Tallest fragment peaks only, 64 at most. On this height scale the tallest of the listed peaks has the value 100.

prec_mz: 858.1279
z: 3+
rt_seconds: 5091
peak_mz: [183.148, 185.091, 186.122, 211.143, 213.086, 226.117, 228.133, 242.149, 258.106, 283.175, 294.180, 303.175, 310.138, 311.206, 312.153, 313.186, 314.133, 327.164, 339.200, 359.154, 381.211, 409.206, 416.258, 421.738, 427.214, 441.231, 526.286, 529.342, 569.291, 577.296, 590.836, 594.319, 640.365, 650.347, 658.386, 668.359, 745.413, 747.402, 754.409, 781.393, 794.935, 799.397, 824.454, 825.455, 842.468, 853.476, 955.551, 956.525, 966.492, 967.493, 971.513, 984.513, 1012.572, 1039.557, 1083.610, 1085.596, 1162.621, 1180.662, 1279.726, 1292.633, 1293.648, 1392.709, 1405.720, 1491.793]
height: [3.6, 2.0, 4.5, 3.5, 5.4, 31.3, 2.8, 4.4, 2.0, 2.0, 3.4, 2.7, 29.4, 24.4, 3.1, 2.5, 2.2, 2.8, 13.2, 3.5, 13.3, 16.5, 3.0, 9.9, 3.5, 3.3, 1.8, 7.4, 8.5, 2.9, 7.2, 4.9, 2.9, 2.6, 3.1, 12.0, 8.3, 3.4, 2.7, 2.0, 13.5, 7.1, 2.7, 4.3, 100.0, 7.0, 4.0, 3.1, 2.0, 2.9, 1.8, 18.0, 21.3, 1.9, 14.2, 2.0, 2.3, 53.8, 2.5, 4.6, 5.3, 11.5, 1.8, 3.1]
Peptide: GKPLTEQVMPPDVPAGLPSELLQR (confident)
Molecular formula: C114H190N30O35S
Calculated monoisotopic mass: 2571.3731 Da
Error: -4.3 ppm
Intensity explained: 83%
Fragment matches: internal-PL-CO 183.15 | internal-PS 185.09 | b2 186.12 | internal-PL 211.14 | internal-PD 213.09 | internal-PAG 226.12 | internal-QV 228.13 | internal-LQ 242.15 | internal-EQ 258.11 | b3 283.18 | y2 303.18 | internal-PPD 310.14 | internal-PDV 312.15 | internal-PSE 314.13 | internal-PAGL 339.20 | internal-TEQ 359.15 | internal-PPDV 409.21 | y3 416.26 | y7^2+ 421.74 | internal-LPSE 427.21 | internal-PLTE 441.23 | y4 529.34 | internal-PLTEQ 569.29 | internal-PPDVPA 577.30 | y11^2+ 590.84 | y12^2+ 640.37 | y5 658.39 | internal-PLTEQV 668.36 | y6 745.41 | b7 754.41 | y15^2+ 794.94 | y7-H2O 824.45 | y7 842.47 | b8 853.48 | y8 955.55 | b9-NH3 967.49 | b9 984.51 | y9 1012.57 | y10 1083.61 | y11 1180.66 | y12 1279.73 | b12 1293.65 | b13 1392.71

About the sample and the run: Species of origin: Nitrospira moscoviensis. The sample: run type: fraction series; strain: M-1; genome: NZ_CP011801.1; material: cells; medium: NOB mineral salts medium with nitrite; setting: membrane bioreactor, steady state; extract: soluble protein fraction, high pH reversed-phase fractionated; fraction: high pH fraction 6. The peptides result from digestion with trypsin. Source instrument: Q Exactive.